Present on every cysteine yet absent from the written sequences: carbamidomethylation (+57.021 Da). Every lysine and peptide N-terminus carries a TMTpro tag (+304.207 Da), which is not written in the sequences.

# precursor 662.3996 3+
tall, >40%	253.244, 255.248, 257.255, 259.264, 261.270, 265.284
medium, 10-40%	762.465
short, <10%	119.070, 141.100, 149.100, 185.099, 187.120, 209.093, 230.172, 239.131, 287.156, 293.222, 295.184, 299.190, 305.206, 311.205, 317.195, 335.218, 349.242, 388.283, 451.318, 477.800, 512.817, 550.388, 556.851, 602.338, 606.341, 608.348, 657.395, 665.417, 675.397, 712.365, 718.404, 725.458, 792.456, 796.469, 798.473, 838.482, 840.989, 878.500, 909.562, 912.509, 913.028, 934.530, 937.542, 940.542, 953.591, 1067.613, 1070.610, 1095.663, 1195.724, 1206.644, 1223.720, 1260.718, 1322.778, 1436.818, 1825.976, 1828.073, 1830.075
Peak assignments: 451.318 = y1 +K; 550.388 = y2 +V; 665.417 = y3 +D; 762.465 = y4 +P; 953.591 = b3 +KTD; 512.817 = b4(2+) +A; 1095.663 = b5 +A; 1223.720 = b6 +Q; 718.404 = b8(2+) +PD; 1195.724 = a6
Best candidate: KTDAAQPDVK, good
Modifications: only the fixed ones
Molecular formula: C69[13C]21H152N16[15N]6O26
Mass error: -0.3 ppm
Backbone bonds with an ion: 7 of 9
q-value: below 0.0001

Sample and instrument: The specimen is from Cricetulus griseus. Sample conditions: run type: fraction series; strain: CHO-K1 GS; material: cells; extract: tryptic peptides, high pH reversed-phase fraction; fraction: fraction 3. Peptides were produced with trypsin as the protease. The instrument in this experiment was timsTOF Pro.